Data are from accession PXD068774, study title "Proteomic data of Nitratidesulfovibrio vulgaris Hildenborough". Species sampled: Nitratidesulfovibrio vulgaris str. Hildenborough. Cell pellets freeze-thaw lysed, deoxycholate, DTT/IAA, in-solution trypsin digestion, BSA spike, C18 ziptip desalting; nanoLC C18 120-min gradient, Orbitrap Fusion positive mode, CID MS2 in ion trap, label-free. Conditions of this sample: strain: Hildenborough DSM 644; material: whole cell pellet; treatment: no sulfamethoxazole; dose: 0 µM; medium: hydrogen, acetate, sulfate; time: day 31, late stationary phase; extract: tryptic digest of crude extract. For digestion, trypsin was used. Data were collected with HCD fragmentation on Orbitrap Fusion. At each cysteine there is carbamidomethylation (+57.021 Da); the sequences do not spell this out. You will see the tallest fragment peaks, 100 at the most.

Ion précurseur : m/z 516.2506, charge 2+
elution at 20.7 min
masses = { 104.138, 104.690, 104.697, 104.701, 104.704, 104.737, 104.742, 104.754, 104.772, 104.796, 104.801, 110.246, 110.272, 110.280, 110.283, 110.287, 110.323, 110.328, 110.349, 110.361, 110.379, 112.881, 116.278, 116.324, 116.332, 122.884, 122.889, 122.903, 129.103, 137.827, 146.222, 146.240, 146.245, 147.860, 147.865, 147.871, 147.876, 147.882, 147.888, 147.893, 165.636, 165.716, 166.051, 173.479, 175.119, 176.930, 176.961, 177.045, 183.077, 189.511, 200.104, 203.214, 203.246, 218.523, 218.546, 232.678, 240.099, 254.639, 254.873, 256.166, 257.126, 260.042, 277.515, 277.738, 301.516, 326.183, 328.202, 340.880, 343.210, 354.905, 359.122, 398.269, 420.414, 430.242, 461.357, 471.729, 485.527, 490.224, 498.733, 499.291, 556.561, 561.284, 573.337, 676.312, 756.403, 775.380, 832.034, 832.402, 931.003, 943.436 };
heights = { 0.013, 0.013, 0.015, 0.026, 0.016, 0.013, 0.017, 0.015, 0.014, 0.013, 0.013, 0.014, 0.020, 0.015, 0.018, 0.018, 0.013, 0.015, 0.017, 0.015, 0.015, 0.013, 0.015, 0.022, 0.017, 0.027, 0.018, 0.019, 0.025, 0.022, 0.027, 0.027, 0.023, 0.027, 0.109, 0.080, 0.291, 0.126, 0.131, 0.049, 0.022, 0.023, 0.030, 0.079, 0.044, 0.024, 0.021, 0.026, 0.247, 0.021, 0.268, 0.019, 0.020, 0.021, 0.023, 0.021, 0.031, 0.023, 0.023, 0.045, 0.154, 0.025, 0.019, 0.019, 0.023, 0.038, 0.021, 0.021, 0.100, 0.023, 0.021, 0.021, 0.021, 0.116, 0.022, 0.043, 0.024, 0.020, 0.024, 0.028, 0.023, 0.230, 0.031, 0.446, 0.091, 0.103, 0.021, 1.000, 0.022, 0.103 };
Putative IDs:
#1 AQGVDMSPAR | 0.99
Modified residues: none; Mass error: +0.1 ppm; Intensity explained: 55%; Backbone bonds with an ion: 7 of 9; From protein: Adenylosuccinate synthetase (purA, Q725K9); Position in protein: 88-97; Organism: Nitratidesulfovibrio vulgaris
Identified fragments:
  175.119 y1
  183.077 b2-NH3
  200.104 b2
  240.099 b3-NH3
  257.126 b3
  326.183 y3-NH3
  343.210 y3
  430.242 y4
  471.729 y9-H2O^2
  561.284 y5
  676.312 y6
  775.380 y7
  832.402 y8
  943.436 y9-NH3